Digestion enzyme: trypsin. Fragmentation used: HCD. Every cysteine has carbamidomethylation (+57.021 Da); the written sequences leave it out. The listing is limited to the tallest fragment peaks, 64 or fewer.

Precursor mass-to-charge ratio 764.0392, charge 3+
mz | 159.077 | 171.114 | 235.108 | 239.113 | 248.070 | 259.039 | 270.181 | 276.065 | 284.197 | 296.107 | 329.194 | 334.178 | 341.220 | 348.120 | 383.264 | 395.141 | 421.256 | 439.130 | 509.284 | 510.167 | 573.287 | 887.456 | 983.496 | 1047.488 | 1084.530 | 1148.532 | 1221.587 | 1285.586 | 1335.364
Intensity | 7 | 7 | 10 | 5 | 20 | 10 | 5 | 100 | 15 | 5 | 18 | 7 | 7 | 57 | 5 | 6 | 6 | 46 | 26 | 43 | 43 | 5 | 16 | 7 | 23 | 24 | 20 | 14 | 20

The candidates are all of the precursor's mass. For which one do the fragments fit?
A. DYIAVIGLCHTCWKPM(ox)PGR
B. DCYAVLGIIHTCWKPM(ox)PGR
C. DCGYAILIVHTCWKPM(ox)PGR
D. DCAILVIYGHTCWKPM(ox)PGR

The answer is B.

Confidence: 0.98
Assignments: 329.194 y3, 573.287 y5, 887.456 y7, 1047.488 y8, 1148.532 y9, 1285.586 y10, 276.065 b2, 439.130 b3, 510.167 b4, 509.284 y5-CH4SO, 983.496 y8-CH4SO, 248.070 a2, 171.114 internal AV, 235.108 internal YA, 239.113 internal HT, 270.181 internal VLG, 284.197 internal AVL, 334.178 internal YAV, 341.220 internal AVLG, 383.264 internal VLGI, 395.141 internal CYA, 421.256 internal GIIH